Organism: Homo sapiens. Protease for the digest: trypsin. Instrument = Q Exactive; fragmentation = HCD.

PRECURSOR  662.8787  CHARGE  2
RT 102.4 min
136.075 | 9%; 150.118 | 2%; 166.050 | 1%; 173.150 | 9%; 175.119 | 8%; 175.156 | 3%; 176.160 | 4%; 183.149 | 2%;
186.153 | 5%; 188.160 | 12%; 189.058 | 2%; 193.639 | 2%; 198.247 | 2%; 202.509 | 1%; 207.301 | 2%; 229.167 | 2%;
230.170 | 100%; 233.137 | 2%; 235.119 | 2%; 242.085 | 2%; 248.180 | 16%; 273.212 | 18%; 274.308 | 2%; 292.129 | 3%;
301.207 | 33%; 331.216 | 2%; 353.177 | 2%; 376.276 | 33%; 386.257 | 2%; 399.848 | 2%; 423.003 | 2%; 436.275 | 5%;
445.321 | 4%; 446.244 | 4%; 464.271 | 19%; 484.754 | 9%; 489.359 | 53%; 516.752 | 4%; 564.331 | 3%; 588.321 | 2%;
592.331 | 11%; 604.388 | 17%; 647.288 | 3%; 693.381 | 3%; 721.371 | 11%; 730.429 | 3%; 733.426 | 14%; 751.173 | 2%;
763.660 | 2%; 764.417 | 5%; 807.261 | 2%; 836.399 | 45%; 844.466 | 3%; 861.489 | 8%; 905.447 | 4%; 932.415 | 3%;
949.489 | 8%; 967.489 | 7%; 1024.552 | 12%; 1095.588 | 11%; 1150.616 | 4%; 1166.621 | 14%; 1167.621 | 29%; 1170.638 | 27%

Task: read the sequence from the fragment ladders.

For precursor m/z 662.8787 and charge 2+: neutral mass 1323.743 Da.

y ladder, read from the C-terminal end, beginning with water plus a proton (19.018):
y1 376.276: +357.258 = K(+229.16)
y2 489.359: +113.083 = L/I
y3 604.388: +115.029 = D
y4 733.426: +129.038 = E
y5 861.489: +128.063 = Q
y6 1024.552: +163.063 = Y
Remaining mass between the last y ion and MH+: 300.20 = A with the terminal +229.16

b ions, from the N-terminus, starting at a proton (1.007):
b1 301.207: +300.200 = A with the terminal +229.16
b2 464.271: +163.064 = Y
b3 592.331: +128.060 = Q
b4 721.371: +129.040 = E
b5 836.399: +115.028 = D
b6 949.489: +113.090 = L/I
(MH+ - H2O) less the final b ion: 357.25 = K(+229.16)

Assigned peptide (tmt)-AYQEDLK(tmt), theoretical mass 1323.744 Da. The mass differences alone cannot distinguish L from I.

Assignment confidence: 99%
Fragment matches:
- cleaved tag, 230.170
- y2, 489.359
- b5, 836.399
- y1, 376.276
- b1, 301.207
- b2, 464.271
- a1, 273.212
- y3, 604.388
- y4, 733.426
- y6, 1024.552
- b3, 592.331
- b4, 721.371
- immonium Y, 136.075
- b6, 949.489
- y5, 861.489
- a2, 436.275
- a3, 564.331
- a4, 693.381
- y5-NH3, 844.466
- internal YQ, 292.129